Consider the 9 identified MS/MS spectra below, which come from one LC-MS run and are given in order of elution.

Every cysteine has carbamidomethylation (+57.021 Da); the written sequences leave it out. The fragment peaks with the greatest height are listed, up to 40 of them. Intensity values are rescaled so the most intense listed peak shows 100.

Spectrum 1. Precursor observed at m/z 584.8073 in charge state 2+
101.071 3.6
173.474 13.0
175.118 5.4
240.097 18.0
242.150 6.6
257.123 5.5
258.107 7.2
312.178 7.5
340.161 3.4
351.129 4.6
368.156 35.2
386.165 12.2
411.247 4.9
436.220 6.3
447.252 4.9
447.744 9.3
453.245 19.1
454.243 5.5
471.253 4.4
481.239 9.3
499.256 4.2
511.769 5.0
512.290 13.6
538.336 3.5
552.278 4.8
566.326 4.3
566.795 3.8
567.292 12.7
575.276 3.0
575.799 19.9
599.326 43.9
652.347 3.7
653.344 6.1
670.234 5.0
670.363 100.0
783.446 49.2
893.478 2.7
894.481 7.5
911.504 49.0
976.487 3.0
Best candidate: EQQIASTVHR, 0.99
Interpreted peaks: y6 (670.363) | y7 (783.446) | y8 (911.504) | y5 (599.326) | b3-H2O (368.156) | precursor-H2O^2 (575.799) | b2-H2O (240.097) | y4 (512.290) | b3 (386.165) | b4-H2O (481.239) | y8-NH3^2 (447.744) | y8-NH3 (894.481) | y2 (312.178) | b2 (258.107) | QI internal (242.150) | y6-NH3 (653.344) | QQ internal (257.123) | y1 (175.118) | y9-NH3^2 (511.769) | y3 (411.247) | y8-H2O^2 (447.252) | b5-H2O (552.278) | a4 (471.253) | b4 (499.256) | y6-H2O (652.347) | imm(Q) (101.071) | b9-H2O (976.487)

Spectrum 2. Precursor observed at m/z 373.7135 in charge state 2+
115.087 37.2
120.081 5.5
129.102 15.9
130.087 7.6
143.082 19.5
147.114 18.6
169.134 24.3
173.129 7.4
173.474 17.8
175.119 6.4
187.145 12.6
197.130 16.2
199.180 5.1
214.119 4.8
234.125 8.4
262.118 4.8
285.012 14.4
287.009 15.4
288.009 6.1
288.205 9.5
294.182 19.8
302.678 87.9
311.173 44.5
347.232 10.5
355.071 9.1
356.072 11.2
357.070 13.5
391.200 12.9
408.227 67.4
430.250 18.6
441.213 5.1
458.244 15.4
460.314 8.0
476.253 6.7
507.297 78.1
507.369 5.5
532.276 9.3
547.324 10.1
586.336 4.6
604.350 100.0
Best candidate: AAPVNFK, 0.99
Interpreted peaks: y5 (604.350) | y5^2 (302.678) | y4 (507.297) | y3 (408.227) | PVN internal (311.173) | a2 (115.087) | PV-CO internal (169.134) | y2 (294.182) | b2 (143.082) | y1 (147.114) | PV internal (197.130) | y1-H2O (129.102) | PVNF internal (458.244) | y3-NH3 (391.200) | NF-CO internal (234.125) | y1-NH3 (130.087) | imm(F) (120.081) | NF internal (262.118) | VN internal (214.119)

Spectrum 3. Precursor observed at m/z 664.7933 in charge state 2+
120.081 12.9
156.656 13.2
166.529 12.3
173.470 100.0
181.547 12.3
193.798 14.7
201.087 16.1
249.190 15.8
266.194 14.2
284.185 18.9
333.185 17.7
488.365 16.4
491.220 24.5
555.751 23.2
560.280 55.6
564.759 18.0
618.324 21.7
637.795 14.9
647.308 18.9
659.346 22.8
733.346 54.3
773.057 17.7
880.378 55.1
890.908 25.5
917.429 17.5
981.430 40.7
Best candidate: EAFTM[+15.9949]DENLSR, 0.99
Interpreted peaks: y7 (880.378) | y6 (733.346) | y8 (981.430) | y8^2 (491.220) | y9-H2O^2 (555.751) | y5 (618.324) | y9^2 (564.759) | y8-CH4SO (917.429) | b2 (201.087) | imm(F) (120.081)

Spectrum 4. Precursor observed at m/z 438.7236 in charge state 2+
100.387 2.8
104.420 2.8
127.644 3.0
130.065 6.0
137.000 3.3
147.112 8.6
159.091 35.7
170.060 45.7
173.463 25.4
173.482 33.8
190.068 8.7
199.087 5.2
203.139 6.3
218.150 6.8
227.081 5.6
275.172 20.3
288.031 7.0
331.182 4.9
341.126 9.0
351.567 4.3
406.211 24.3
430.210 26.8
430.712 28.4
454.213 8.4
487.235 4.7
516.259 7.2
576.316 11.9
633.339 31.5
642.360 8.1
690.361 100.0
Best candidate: WGGGIMGAK, 0.99
Interpreted peaks: y8 (690.361) | imm(W) (159.091) | y7 (633.339) | precursor-NH3^2 13C (430.712) | precursor-NH3^2 (430.210) | y4 (406.211) | y3 (275.172) | y6 (576.316) | y1 (147.112) | y2 (218.150)

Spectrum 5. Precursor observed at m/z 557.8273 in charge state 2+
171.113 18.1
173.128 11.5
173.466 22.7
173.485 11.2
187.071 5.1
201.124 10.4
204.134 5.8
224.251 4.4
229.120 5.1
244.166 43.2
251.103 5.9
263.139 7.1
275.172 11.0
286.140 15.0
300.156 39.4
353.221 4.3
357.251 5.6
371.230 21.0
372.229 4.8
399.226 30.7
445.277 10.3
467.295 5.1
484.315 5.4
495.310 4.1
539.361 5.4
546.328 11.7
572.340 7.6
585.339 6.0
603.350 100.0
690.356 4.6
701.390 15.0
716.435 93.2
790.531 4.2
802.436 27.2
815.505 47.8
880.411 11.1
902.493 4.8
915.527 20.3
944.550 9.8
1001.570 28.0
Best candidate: LGEVIGTGIAGK, 0.99
Interpreted peaks: y7 (603.350) | y8 (716.435) | y9 (815.505) | b3 (300.156) | b4 (399.226) | y11 (1001.570) | y4-NH3 (371.230) | b2 (171.113) | GEV internal (286.140) | y6 (546.328) | y3 (275.172) | EV-CO internal (201.124) | y5 (445.277) | y10 (944.550) | y7-H2O (585.339) | y2 (204.134) | EV internal (229.120) | GE internal (187.071)

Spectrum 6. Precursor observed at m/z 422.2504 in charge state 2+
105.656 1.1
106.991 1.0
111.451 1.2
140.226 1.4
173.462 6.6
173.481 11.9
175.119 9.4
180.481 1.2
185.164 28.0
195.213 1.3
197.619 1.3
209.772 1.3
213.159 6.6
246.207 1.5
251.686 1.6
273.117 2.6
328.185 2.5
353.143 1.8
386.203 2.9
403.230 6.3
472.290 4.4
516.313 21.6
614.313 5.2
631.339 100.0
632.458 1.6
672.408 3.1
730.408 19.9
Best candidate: LVDLIDR, 0.98
Interpreted peaks: y5 (631.339) | a2 (185.164) | y4 (516.313) | y6 (730.408) | y1 (175.119) | b2 (213.159) | y3 (403.230) | y5-NH3 (614.313) | y3-NH3 (386.203) | y2-NH3 (273.117) | b3 (328.185)

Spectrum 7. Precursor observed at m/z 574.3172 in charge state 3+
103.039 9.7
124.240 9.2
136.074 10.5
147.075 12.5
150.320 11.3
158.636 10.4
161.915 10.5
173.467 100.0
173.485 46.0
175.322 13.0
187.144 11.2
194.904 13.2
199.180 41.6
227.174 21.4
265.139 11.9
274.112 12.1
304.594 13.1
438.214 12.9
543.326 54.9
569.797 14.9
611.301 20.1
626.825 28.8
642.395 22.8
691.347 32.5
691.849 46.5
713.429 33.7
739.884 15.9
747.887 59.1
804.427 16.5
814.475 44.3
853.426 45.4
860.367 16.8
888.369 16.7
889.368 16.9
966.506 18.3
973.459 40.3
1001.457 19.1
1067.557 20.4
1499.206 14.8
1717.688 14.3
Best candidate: LLIENATIELNHGQR, 0.99
Interpreted peaks: y13^2 (747.887) | y12^2 13C (691.849) | y7 (853.426) | a2 (199.180) | y12^2 (691.347) | y11^2 (626.825) | b2 (227.174) | y9 (1067.557) | y5 (611.301) | y8 (966.506) | y14^2 (804.427) | y10^2 (569.797)
Likely co-fragmented peptide: YGITAVPTLGR (2+), giving y5 (543.326) | y6 (642.395) | y7 (713.429) | y8 (814.475)

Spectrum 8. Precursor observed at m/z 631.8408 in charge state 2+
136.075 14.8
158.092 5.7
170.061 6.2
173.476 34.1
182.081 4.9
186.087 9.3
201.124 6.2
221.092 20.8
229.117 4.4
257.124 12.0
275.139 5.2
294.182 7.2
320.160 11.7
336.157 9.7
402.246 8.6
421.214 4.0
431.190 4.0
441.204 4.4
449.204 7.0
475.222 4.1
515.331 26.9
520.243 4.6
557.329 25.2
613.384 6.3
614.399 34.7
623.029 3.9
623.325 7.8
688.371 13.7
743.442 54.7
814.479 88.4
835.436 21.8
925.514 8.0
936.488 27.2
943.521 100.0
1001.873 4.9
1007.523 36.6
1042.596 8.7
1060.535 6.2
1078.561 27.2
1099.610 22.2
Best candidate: YGVEAEVINLR, 0.99
Interpreted peaks: y8 (943.521) | y7 (814.479) | y6 (743.442) | y5 (614.399) | y4 (515.331) | y10 (1099.610) | b2 (221.092) | imm(Y) (136.075) | b3 (320.160) | y9 (1042.596) | y3 (402.246) | y8-H2O (925.514) | precursor-NH3^2 (623.325) | b4 (449.204) | VE-CO internal (201.124) | y1-NH3 (158.092) | b5 (520.243) | VE internal (229.117) | b4-H2O (431.190)

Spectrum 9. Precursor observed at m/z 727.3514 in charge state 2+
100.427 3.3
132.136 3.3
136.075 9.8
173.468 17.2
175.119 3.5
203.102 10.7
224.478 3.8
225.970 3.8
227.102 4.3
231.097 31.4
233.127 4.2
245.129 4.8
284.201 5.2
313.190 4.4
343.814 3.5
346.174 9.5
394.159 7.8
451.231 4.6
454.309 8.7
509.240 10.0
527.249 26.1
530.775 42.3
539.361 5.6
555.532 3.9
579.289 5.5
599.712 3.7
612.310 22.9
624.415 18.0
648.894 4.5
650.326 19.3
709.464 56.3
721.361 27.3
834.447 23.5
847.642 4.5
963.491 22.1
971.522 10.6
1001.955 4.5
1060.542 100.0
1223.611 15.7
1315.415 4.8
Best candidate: TEYPELAAQFER, 0.99
Interpreted peaks: y9 (1060.542) | y9^2 (530.775) | b2 (231.097) | y6 (721.361) | y7 (834.447) | y10^2 (612.310) | y8 (963.491) | y5 (650.326) | y10 (1223.611) | a2 (203.102) | imm(Y) (136.075) | b3 (394.159) | y4 (579.289) | y3 (451.231) | PE internal (227.102) | y1 (175.119)

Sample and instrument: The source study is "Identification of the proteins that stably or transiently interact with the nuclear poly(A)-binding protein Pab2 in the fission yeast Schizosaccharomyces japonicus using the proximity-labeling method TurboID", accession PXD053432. The origin of the sample is Schizosaccharomyces japonicus. Experimental condition: material: vegetative cells; genotype: Pab2-TurboID fusion; treatment: bait: Pab2-TurboID proximity labeling; extract: streptavidin enrichment of biotinylated proteins. Proteins were subjected to digestion with trypsin. The instrument was Orbitrap Fusion, and the fragmentation method was HCD.